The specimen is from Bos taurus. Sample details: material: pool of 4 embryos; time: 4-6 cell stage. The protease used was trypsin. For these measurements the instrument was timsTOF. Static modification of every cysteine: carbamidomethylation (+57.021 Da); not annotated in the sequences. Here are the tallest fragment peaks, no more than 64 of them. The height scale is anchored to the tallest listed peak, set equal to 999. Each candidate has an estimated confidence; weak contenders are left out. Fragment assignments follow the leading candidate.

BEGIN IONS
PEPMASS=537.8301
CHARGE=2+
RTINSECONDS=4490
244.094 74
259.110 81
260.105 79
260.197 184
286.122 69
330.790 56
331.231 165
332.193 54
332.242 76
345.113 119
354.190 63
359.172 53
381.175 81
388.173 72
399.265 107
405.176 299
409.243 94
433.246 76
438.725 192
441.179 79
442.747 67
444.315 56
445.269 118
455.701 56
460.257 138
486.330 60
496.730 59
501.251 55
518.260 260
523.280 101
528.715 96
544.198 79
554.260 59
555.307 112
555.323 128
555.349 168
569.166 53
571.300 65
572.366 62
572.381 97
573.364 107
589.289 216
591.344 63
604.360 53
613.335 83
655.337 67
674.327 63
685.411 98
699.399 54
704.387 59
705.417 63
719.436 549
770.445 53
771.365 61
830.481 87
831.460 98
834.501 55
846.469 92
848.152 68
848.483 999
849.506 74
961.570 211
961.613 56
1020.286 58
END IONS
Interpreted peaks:
y2 +LK: 260.197
y3 +A: 331.231
y4 +L: 444.315
y5 +Q: 572.381
y6 +F: 719.436
y7 +E: 848.483
y8 +L: 961.570
y5-NH3: 555.349
y7-H2O: 830.481
y7-NH3: 831.460
b5-H2O: 613.335
EFQ internal: 405.176
FQLA internal: 460.257
LEFQ internal: 518.260
Putative peptide: LLEFQLALK (almost certain, 99%)
Modified residues: none; Theoretical neutral mass: 1073.6485 Da; Share of listed intensity explained: 46%; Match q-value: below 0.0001; Neutral mass: 1073.646 Da; Residues the ladder does not order: L8-K9